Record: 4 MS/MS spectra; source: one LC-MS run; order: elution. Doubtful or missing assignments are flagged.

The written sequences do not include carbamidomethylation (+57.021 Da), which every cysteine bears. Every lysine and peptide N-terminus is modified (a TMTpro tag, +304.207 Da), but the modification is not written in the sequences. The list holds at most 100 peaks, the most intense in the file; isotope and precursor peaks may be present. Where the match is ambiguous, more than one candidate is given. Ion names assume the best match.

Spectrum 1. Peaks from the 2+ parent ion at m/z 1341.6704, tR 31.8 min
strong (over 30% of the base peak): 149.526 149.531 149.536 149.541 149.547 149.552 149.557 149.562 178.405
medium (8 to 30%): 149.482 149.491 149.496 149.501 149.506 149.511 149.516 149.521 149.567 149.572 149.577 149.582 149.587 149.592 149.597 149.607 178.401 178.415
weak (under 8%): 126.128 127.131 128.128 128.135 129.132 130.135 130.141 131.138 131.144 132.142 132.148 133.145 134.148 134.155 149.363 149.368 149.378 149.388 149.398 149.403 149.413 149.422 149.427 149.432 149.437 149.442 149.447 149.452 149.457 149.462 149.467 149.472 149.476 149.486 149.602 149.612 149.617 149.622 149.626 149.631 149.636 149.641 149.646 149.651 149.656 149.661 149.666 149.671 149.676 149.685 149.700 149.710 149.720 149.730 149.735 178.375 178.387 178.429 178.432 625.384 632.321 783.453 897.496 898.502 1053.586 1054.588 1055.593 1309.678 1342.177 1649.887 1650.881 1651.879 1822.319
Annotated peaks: 625.384 is y3 +SSK | 783.453 is y5 +SA | 897.496 is y6 +N | 1053.586 is y8 +GV | 632.321 is b3-64 | 126.128 is tag reporter | 127.131 is tag reporter | 128.128 is tag reporter | 128.135 is tag reporter | 129.132 is tag reporter | 130.135 is tag reporter | 130.141 is tag reporter | 131.138 is tag reporter | 131.144 is tag reporter | 132.142 is tag reporter | 132.148 is tag reporter | 133.145 is tag reporter | 134.148 is tag reporter | 134.155 is tag reporter | 898.502 is y6 isotope | 1054.588 is y8 isotope | 1055.593 is y8 2nd isotope
Peptide call: M(+15.99)EDTSFPSGGN(+0.98)AIGVNSASSK selected as M+1 [very low]; alternatively M(+15.99)EDTSFPSGGNAIGVNSASSK selected as M+2 [very low]
Deamidation and a 13C precursor both add about 1 Da.

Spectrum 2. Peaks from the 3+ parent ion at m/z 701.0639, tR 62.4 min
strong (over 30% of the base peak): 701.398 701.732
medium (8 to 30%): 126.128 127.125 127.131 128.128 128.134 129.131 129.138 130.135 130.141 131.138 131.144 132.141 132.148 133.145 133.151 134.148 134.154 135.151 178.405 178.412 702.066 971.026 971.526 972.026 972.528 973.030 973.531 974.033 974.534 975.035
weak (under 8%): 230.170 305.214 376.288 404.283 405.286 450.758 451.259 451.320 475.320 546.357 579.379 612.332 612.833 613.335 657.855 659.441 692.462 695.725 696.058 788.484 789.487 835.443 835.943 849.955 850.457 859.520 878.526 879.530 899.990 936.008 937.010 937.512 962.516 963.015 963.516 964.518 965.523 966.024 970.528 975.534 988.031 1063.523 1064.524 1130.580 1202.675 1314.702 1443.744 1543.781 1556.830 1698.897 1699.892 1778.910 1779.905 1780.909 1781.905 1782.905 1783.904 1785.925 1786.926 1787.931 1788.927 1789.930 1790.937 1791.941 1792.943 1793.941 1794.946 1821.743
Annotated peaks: 451.320 is y1 +K | 579.379 is y2 +Q | 692.462 is y3 +L | 878.526 is y5 +GE | 404.283 is b1 +V | 475.320 is b2 +A | 546.357 is b3 +A | 659.441 is b4 +I | 788.484 is b5 +E | 859.520 is b6 +A | 612.833 is y8-18^2+ | 376.288 is a1 | 305.214 is tag ion | 126.128 is tag reporter | 127.125 is tag reporter | 127.131 is tag reporter | 128.128 is tag reporter | 128.134 is tag reporter | 129.131 is tag reporter | 129.138 is tag reporter | 130.135 is tag reporter | 130.141 is tag reporter | 131.138 is tag reporter | 131.144 is tag reporter | 132.141 is tag reporter | 132.148 is tag reporter | 133.145 is tag reporter | 133.151 is tag reporter | 134.148 is tag reporter | 134.154 is tag reporter | 135.151 is tag reporter | 405.286 is b1 isotope | 613.335 is y8-18^2+ isotope | 789.487 is b5 isotope | 879.530 is y5 isotope
Peptide call: VAAIEALNDGELQK with a sodium ion in place of a proton (+21.982 Da) (unlocalised) [low]

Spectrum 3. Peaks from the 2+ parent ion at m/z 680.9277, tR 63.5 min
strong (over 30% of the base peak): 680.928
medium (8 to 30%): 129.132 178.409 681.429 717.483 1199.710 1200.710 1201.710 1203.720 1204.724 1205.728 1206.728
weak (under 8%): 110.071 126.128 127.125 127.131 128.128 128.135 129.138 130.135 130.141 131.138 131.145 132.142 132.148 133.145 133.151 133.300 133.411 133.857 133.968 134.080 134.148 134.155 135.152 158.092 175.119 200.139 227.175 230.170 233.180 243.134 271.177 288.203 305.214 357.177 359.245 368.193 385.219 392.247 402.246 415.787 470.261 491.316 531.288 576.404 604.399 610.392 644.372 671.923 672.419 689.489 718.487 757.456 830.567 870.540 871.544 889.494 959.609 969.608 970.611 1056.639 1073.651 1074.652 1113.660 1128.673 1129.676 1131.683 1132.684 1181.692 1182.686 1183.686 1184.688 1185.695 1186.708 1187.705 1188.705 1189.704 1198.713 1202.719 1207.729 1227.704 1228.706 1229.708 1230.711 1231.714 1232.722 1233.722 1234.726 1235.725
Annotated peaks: 175.119 is y1 +R | 288.203 is y2 +L | 402.246 is y3 +N | 531.288 is y4 +E | 644.372 is y5 +L | 757.456 is y6 +L | 870.540 is y7 +I | 969.608 is y8 +V | 392.247 is b1 +S | 491.316 is b2 +V | 604.399 is b3 +I | 717.483 is b4 +L | 830.567 is b5 +L | 959.609 is b6 +E | 1073.651 is b7 +N | 158.092 is y1-17 | 271.177 is y2-17 | 385.219 is y3-17 | 576.404 is a3 | 689.489 is a4 | 671.923 is p-18^2+ | 680.928 is p^2+ | 357.177 is LEN internal | 470.261 is LLEN internal | 305.214 is tag ion | 126.128 is tag reporter | 127.125 is tag reporter | 127.131 is tag reporter | 128.128 is tag reporter | 128.135 is tag reporter | 129.132 is tag reporter | 129.138 is tag reporter | 130.135 is tag reporter | 130.141 is tag reporter | 131.138 is tag reporter | 131.145 is tag reporter | 132.142 is tag reporter | 132.148 is tag reporter | 133.145 is tag reporter | 133.151 is tag reporter | 134.148 is tag reporter | 134.155 is tag reporter | 135.152 is tag reporter | 672.419 is p-18^2+ isotope | 681.429 is p^2+ isotope | 718.487 is b4 isotope | 871.544 is y7 isotope | 970.611 is y8 isotope | 1074.652 is b7 isotope
Peptide call: SVILLENLR [very high]
Error: -0.1 ppm
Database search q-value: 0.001

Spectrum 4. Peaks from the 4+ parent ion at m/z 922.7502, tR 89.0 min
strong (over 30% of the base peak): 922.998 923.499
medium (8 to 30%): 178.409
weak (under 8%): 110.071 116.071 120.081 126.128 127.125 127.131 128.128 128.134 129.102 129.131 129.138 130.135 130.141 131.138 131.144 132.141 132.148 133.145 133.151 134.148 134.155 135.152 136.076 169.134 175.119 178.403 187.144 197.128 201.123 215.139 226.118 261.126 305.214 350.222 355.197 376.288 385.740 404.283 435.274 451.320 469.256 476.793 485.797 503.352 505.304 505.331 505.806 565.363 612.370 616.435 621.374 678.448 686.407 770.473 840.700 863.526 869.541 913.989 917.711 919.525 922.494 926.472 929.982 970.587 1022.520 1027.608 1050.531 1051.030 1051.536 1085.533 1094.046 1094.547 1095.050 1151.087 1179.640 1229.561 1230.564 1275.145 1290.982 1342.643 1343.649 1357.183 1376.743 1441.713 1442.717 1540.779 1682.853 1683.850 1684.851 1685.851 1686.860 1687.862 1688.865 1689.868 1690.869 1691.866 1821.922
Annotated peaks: 451.320 is y1 +K | 565.363 is y2 +N | 678.448 is y3 +I | 863.526 is y5 +NA | 1050.531 is y17^2+ | 1094.046 is y18^2+ +S | 505.331 is b2 +TV | 770.473 is b5 +PPA | 869.541 is b6 +V | 970.587 is b7 +T | 1027.608 is b8 +G | 1085.533 is y18-17^2+ | 120.081 is immonium F | 305.214 is tag ion | 126.128 is tag reporter | 127.125 is tag reporter | 127.131 is tag reporter | 128.128 is tag reporter | 128.134 is tag reporter | 129.131 is tag reporter | 129.138 is tag reporter | 130.135 is tag reporter | 130.141 is tag reporter | 131.138 is tag reporter | 131.144 is tag reporter | 132.141 is tag reporter | 132.148 is tag reporter | 133.145 is tag reporter | 133.151 is tag reporter | 134.148 is tag reporter | 134.155 is tag reporter | 135.152 is tag reporter | 1051.030 is y17^2+ isotope | 1051.536 is y17^2+ 2nd isotope | 1094.547 is y18^2+ isotope | 1095.050 is y18^2+ 2nd isotope
Peptide call: TVPPAVTGITFLSGGQSEEEASINLNAINK, carrying a sodium ion in place of a proton (+21.982 Da) at an undetermined site [high]

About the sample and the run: Biological source: Homo sapiens. Conditions of this sample: strain: HCT116; material: cell lysate; extract: soluble fraction after 48-58 °C heat gradient; multiplexed treatments: water control, O-acetyl-ADP-ribose, ADP-ribose, nicotinamide, NAD, AMP (1 mM each). Digestion of the proteins employed trypsin. The fragmentation method was HCD, and the measurements were made on Orbitrap Fusion Lumos.